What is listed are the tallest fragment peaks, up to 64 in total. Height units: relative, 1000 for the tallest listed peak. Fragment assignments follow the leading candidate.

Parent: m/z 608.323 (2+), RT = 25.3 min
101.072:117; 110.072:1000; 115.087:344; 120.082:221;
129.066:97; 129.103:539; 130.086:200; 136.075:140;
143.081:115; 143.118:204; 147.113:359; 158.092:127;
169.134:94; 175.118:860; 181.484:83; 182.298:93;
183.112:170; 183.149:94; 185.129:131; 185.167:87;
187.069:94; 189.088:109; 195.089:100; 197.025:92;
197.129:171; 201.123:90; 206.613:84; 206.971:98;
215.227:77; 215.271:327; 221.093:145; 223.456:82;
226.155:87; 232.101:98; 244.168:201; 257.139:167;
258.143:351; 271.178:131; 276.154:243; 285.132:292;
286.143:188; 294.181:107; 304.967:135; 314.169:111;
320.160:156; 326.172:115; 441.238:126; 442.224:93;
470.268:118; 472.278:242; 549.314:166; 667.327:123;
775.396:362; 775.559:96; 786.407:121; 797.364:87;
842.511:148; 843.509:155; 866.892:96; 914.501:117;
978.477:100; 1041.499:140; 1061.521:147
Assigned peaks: 110.072 = Imm-H | 120.082 = Imm-F | 158.092 = y1-NH3 | 175.118 = y1 | 257.139 = a2 | 285.132 = b2 | 441.238 = b3 | 549.314 = y4 | 667.327 = b5 | 775.396 = y6 | 797.364 = b6-NH3 | 914.501 = y7-NH3
Hits:
1. HFRPEFLNR (prob. 95%)
Modified residues: none | Monoisotopic mass: 1214.6309 Da | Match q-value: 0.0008 | Source protein: ATP-dependent Clp protease ATP-binding subunit ClpC1 (clpC1, P9WPC9) | Taxon: Mycobacterium tuberculosis | Stretches of unproven order: H1-F2, P4-E5, F6-N8

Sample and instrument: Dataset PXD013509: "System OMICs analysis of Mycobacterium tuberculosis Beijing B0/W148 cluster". The sample comes from Mycobacterium tuberculosis. Protease: trypsin. Instrument for these spectra: Q Exactive.